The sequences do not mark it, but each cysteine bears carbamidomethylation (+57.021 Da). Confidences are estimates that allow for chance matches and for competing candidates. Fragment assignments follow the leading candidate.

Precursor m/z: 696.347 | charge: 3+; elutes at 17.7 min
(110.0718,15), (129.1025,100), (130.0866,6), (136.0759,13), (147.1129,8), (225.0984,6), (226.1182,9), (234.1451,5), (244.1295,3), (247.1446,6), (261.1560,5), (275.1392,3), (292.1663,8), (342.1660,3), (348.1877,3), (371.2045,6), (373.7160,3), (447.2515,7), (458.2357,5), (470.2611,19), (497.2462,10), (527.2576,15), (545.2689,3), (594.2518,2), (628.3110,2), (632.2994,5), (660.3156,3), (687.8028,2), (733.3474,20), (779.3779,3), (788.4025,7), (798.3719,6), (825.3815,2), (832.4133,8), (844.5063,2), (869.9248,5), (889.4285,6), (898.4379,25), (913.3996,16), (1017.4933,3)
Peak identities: 147.1129 = y(1) +K, 234.1451 = y(2) +S, 371.2045 = y(3) +H, 458.2357 = y(4) +S, 545.2689 = y(5) +S, 632.2994 = y(6) +S, 733.3474 = y(7) +T, 832.4133 = y(8) +V, 1017.4933 = y(11) +GGA, 869.9248 = y(19)++, 898.4379 = y(20)++ +G, 292.1663 = b(2) +YK, 788.4025 = b(7), 628.3110 = b(14)++, 129.1025 = y(1)-H2O, 130.0866 = y(1)-NH3, 527.2576 = y(5)-H2O, 889.4285 = y(20)-H2O++, 275.1392 = b(2)-NH3, 225.0984 = int. SH, 226.1182 = int. GPA, 110.0718 = imm(H), 136.0759 = imm(Y)
Top candidate: YKGPARDPGGAGGAVTSSSHSK
Estimated probability: 99%
Intensity explained: 75%
Backbone bonds with an ion: 12 of 21
Protein match: Protein FAM83H (Fam83h, Q148V8)
Location: 734-755
Organism: Mus musculus
Residues whose order the peaks leave open: Y1-K2, P4-D7, P8-A11, G12-A14

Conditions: The sample was obtained from Mus musculus. Sample details: fraction: SAX fraction pH 11. Proteolysis: trypsin. The fragments were produced by HCD.